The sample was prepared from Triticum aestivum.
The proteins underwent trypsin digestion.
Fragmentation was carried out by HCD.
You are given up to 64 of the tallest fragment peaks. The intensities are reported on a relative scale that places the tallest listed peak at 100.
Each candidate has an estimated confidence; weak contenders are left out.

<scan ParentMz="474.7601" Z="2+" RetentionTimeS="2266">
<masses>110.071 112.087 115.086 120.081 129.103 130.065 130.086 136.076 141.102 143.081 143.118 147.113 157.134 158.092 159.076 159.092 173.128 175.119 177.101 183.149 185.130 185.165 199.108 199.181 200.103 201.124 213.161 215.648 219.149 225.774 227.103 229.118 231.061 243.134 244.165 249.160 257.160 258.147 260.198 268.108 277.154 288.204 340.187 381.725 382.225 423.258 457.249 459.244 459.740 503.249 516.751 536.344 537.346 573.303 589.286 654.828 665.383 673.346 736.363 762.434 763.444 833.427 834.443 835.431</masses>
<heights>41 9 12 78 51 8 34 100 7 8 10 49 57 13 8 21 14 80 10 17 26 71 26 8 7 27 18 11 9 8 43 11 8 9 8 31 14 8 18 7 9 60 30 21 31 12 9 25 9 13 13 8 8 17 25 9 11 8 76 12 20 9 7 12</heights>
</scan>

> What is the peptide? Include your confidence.
LVFGEDIR 95%

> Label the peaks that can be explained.
175.12,y1
288.20,y2
736.36,y6
835.43,y7
213.16,b2
158.09,y1-NH3
185.17,a2
112.09,Imm-R-NH3
120.08,Imm-F

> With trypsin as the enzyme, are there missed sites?
No.

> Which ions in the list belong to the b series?
b2.

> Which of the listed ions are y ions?
y1, y2, y6 and y7.

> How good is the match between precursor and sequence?
Theory gives m/z 474.7611; the error is then -2.1 ppm.